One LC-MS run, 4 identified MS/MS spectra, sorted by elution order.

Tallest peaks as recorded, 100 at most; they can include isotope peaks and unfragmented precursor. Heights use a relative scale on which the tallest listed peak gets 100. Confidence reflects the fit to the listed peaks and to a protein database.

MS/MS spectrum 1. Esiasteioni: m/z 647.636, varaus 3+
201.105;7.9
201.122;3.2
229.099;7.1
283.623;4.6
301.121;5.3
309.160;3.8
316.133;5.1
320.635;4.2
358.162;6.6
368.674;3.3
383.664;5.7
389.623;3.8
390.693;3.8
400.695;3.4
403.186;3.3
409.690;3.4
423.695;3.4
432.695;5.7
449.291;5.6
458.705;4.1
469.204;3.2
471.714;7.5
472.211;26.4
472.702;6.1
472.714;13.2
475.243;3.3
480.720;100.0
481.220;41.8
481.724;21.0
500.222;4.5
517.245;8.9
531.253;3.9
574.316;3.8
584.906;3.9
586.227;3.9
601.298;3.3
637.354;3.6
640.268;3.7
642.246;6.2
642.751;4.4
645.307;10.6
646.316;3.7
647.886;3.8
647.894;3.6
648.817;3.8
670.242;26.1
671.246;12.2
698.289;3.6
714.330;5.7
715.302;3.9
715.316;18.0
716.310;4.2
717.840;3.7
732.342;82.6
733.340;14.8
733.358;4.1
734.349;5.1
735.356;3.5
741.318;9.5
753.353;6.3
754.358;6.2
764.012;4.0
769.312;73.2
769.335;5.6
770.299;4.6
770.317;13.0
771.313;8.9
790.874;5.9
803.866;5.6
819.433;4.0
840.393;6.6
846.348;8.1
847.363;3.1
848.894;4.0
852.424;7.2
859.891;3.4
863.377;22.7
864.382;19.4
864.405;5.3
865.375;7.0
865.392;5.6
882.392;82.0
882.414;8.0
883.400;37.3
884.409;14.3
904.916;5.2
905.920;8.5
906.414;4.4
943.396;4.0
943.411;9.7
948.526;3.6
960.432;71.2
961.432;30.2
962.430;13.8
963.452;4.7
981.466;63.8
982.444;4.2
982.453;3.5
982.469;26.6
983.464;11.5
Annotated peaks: y4 (517.25), y5 (645.31), y6 (732.34), y7 (863.38), y8 (960.43), y8^2 (480.72), b6 (670.24), b7 (769.31), b8 (882.39), b9 (981.47), b14^2 (790.87), b16^2 (904.92), y4-NH3 (500.22), y6-H2O (714.33), y6-NH3 (715.32), y6-NH3^2 (358.16), y7-NH3 (846.35), y8-NH3 (943.41), y8-H2O^2 (471.71), y8-NH3^2 (472.21), y13-H2O^2 (753.35), b8-H2O^2 (432.70), b9-H2O (963.45), b10-NH3^2 (531.25), a6 (642.25), a7 (741.32), internal-PM-CO (201.11), internal-PM (229.10), internal-PMS (316.13), y8-NH3^2 M+1 (472.71), y8^2 M+1 (481.22), y8^2 M+2 (481.72), y5 M+1 (646.32), b6 M+1 (671.25), y6 M+1 (733.34), y6 M+2 (734.35), y6 M+3 (735.36), b7 M+1 (770.32), b7 M+2 (771.31), y7 M+1 (864.38), y7 M+2 (865.39), b8 M+1 (883.40), b8 M+2 (884.41), y8 M+1 (961.43), y8 M+2 (962.43), b9 M+1 (982.47), b9 M+2 (983.46)
Peptide candidates:
1) [+42.0106]-SSSNDHVLVPMSQRNNN | 99%
Molecular formula: C77H125N27O30S
Taxon: Mus musculus

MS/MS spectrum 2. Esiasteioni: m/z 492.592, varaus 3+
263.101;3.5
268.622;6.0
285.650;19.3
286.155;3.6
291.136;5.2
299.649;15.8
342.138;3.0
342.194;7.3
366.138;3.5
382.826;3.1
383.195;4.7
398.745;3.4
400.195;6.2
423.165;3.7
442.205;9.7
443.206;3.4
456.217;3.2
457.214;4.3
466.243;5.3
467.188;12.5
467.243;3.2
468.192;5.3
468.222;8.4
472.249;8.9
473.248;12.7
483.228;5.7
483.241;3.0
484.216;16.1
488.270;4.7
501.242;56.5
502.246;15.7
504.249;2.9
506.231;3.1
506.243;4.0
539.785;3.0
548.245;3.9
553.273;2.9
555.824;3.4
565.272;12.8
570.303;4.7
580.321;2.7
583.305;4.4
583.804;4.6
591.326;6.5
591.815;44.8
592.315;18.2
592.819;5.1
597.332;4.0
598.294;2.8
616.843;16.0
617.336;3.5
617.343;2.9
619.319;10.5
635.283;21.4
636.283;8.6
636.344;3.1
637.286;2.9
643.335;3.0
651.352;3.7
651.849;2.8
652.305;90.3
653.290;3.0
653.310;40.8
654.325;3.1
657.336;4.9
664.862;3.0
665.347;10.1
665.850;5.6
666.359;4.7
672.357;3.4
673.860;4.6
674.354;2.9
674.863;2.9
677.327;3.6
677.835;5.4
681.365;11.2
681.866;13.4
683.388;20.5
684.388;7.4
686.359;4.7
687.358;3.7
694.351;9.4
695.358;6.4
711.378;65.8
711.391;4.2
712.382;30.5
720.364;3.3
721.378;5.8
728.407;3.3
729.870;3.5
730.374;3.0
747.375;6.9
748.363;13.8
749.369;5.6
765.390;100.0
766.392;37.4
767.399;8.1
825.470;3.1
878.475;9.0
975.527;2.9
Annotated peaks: y4 (565.27), y5 (652.31), y6 (765.39), y6^2 (383.20), y7 (878.48), y8 (975.53), y8^2 (488.27), y10^2 (616.84), y11^2 (681.37), b3 (400.20), b4 (501.24), b5 (598.29), b5^2 (299.65), b6 (711.38), b10^2 (591.82), b11^2 (665.35), y4-NH3 (548.25), y5-NH3 (635.28), y6-H2O (747.38), y6-NH3 (748.36), y11-H2O^2 (672.36), b4-H2O (483.23), b4-NH3 (484.22), b5-NH3^2 (291.14), b6-NH3 (694.35), b10-NH3^2 (583.31), a4 (473.25), a5 (570.30), a6 (683.39), internal-DF (263.10), internal-LSRD (472.25), b4 M+1 (502.25), b10-NH3^2 M+1 (583.80), b10^2 M+1 (592.32), b10^2 M+2 (592.82), y10^2 M+1 (617.34), y5-NH3 M+1 (636.28), y5-NH3 M+2 (637.29), y5 M+1 (653.31), b11^2 M+1 (665.85), y11^2 M+1 (681.87), a6 M+1 (684.39), b6-NH3 M+1 (695.36), b6 M+1 (712.38), y6-NH3 M+1 (749.37), y6 M+1 (766.39), y6 M+2 (767.40)
Peptide candidates:
1) NERTPLLSRDFQ | 99%
Molecular formula: C63H102N20O21
Taxon: Mus musculus

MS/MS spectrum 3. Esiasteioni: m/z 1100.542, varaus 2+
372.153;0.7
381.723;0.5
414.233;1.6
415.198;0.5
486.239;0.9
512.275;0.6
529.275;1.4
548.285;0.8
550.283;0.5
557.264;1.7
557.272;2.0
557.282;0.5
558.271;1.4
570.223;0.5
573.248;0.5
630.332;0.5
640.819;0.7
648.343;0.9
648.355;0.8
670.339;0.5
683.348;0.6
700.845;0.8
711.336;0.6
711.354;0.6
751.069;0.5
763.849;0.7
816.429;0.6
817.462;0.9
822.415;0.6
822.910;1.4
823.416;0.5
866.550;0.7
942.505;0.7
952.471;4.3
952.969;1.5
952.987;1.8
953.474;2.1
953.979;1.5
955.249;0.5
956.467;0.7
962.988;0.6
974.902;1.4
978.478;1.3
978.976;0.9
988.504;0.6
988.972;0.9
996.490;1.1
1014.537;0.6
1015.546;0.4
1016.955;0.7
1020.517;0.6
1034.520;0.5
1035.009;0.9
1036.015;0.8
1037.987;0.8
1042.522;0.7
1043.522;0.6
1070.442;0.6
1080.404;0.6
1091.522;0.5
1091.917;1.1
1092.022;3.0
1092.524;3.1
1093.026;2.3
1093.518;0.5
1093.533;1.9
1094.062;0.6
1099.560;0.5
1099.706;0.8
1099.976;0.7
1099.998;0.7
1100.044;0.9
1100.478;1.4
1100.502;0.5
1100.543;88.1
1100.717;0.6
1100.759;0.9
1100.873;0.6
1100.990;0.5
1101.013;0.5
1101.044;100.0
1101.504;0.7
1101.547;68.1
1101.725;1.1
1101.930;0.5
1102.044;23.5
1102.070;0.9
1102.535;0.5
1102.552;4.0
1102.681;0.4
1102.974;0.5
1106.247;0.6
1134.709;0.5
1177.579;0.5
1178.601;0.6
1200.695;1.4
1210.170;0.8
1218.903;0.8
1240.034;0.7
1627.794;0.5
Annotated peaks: y4 (414.23), y6 (648.34), y8 (816.43), y10 (1014.54), y11 (1177.58), y17^2 (822.42), y19^2 (952.47), b6 (557.27), b8 (711.35), b22^2 (1034.52), a6 (529.28), a8 (683.35), precursor-H2O^2 (1091.52), precursor-NH3^2 (1092.02), precursor^2 (1100.54), internal-PYPG (415.20), b6 M+1 (558.27), y19^2 M+1 (952.97), y19^2 M+2 (953.47), y19^2 M+3 (953.98), y10 M+1 (1015.55), precursor-NH3^2 M+1 (1092.52), precursor-NH3^2 M+2 (1093.03), precursor-NH3^2 M+3 (1093.52), precursor-NH3^2 M+3 (1093.53)
Peptide candidates:
1) GPAAPYPGPAGSYPTPAPHPALN | 90%
Molecular formula: C102H146N26O29
Taxon: Mus musculus

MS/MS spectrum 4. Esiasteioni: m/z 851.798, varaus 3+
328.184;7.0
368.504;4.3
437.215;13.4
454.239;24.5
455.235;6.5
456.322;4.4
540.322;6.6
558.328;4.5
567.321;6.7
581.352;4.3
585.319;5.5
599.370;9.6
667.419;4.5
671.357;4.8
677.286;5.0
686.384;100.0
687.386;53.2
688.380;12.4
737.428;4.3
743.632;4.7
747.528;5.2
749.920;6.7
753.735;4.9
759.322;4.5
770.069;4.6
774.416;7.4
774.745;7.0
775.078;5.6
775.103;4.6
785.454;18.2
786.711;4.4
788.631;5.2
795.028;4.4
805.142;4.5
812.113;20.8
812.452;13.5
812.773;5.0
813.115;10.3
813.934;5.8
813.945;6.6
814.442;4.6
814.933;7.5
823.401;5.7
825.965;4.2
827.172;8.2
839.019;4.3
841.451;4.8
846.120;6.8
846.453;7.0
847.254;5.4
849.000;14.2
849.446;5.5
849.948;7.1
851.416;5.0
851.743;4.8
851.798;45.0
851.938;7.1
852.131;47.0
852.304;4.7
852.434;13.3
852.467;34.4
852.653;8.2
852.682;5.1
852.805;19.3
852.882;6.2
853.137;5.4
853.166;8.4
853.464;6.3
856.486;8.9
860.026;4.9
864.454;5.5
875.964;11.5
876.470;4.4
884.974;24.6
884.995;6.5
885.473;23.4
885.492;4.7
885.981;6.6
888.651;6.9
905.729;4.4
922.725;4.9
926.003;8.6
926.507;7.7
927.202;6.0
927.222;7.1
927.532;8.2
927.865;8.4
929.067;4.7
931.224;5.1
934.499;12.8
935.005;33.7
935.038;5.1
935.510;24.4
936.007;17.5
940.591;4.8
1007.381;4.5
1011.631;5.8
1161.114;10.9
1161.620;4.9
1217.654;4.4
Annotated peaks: y6 (686.38), y7 (785.45), y8 (856.49), y17^2 (864.45), b3 (328.18), b5 (585.32), b15^2 (813.93), b16^2 (849.45), b17^2 (884.97), b18^2 (934.50), b22^2 (1161.11), b23^2 (1217.65), b5-H2O (567.32), b10-H2O^2 (540.32), b17-H2O^2 (875.96), b18-NH3^2 (926.00), precursor-NH3^3 (846.12), precursor^3 (851.80), internal-PNNK (454.24), y6 M+1 (687.39), b15^2 M+1 (814.44), precursor-NH3^3 M+1 (846.45), b16^2 M+1 (849.95), precursor^3 M+1 (852.13), precursor^3 M+2 (852.47), precursor^3 M+3 (852.81), b17-H2O^2 M+1 (876.47), b17^2 M+1 (885.47), b17^2 M+2 (885.98), b18-NH3^2 M+1 (926.51), b22^2 M+1 (1161.62)
Peptide candidates:
1) [+42.0106]-ATLKEKLIASVADDEAAVPNNKIT | 99%
Molecular formula: C111H189N29O39
Taxon: Mus musculus

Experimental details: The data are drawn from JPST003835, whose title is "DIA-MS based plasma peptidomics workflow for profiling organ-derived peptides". Species of origin: Mus musculus. Sample details: material: kidney; extract: endogenous peptide extract. These are peptides measured without any protease digest. Instrument: timsTOF HT.